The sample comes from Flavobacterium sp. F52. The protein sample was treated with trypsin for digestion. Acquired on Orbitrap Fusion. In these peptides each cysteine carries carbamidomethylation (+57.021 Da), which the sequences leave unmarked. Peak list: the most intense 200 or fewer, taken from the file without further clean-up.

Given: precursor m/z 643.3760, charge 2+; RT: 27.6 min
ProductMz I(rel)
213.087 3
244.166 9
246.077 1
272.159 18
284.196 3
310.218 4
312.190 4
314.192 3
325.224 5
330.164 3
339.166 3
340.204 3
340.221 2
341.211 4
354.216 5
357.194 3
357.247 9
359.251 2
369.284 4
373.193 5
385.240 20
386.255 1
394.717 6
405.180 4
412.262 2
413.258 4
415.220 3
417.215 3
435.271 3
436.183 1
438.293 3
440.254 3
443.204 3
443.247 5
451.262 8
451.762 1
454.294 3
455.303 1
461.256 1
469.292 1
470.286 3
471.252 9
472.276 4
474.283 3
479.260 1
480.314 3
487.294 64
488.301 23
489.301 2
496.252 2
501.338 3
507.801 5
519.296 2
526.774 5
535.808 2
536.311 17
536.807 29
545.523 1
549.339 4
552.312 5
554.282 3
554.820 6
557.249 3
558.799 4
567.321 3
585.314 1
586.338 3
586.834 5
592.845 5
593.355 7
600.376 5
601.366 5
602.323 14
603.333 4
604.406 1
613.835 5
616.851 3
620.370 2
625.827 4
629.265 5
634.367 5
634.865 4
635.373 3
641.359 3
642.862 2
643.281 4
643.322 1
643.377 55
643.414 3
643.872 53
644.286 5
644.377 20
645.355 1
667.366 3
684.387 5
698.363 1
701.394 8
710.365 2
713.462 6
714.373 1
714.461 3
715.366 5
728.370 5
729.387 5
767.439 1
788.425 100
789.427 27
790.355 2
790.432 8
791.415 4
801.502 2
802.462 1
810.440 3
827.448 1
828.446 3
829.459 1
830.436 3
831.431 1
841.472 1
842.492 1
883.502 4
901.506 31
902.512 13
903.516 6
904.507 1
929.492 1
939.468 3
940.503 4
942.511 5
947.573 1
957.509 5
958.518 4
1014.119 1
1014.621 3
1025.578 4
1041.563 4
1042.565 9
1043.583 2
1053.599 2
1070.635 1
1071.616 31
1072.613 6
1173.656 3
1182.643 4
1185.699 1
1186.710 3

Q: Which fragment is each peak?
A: {"487.294": "y4", "602.323": "y5", "701.394": "y6", "788.425": "y7", "394.717": "y7^2", "901.506": "y8", "451.262": "y8^2", "507.801": "y9^2", "1071.616": "y10", "536.311": "y10^2", "592.845": "y11^2", "272.159": "b3", "385.240": "b4", "469.292": "y4-H2O", "883.502": "y8-H2O", "1053.599": "y10-H2O", "480.314": "b5-H2O", "244.166": "a3", "357.247": "a4", "634.367": "precursor-H2O^2", "643.377": "precursor^2", "213.087": "internal DP", "284.196": "internal IGL", "415.220": "internal ISVD", "451.762": "y8^2 isotope", "488.301": "y4 isotope", "489.301": "y4 2nd isotope", "634.865": "precursor-H2O^2 isotope", "789.427": "y7 isotope", "790.432": "y7 2nd isotope", "902.512": "y8 isotope", "903.516": "y8 2nd isotope", "1072.613": "y10 isotope"}

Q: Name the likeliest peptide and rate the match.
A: TIGLISVDPSKR
Chance of being right: 0.99
Likely also present: LTIDEIKEVPK [z=2] - b4 443.247, y4 472.276, y7 842.492, b8 942.511